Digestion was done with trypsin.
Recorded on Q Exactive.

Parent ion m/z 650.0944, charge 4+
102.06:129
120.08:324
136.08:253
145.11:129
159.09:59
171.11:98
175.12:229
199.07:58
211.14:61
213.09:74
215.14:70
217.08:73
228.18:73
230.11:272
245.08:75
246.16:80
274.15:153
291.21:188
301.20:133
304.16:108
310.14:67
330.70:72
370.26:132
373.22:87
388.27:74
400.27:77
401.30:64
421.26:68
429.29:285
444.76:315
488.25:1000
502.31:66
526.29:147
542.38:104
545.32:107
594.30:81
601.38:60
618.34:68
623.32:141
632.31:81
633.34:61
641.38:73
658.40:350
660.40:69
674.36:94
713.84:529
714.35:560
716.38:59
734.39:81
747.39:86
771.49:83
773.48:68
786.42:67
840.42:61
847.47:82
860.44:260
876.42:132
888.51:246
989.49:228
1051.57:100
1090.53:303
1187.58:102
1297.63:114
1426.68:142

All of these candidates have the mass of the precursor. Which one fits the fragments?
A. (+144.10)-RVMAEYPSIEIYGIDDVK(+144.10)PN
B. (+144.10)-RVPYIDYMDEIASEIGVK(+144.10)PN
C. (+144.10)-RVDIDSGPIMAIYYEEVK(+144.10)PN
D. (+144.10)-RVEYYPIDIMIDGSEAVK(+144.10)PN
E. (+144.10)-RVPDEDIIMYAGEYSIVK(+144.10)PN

Option B. Matching b and y ions: 4 for A, 16 for B, 4 for C, 6 for D and 4 for E.

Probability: 0.99
Ions assigned: Imm-E at 102.06 | Imm-Y at 136.08 | tag ion at 145.11 | y2-NH3 at 213.09 | y2 at 230.11 | y4^2 at 301.20 | b4^2 at 330.70 | internal-GVK(+144.10) at 429.29 | b6^2 at 444.76 | y3 at 502.31 | b7^2 at 526.29 | internal-IGVK(+144.10) at 542.38 | y4 at 601.38 | y5-NH3 at 641.38 | y5 at 658.40 | b4 at 660.40 | b10^2 at 713.84 | b10^2 13C at 714.35 | y6 at 771.49 | b5 at 773.48 | b13-H2O^2 at 840.42 | b6 at 888.51 | b7 at 1051.57 | y18-H2O^2 at 1090.53 | b9 at 1297.63 | b10 at 1426.68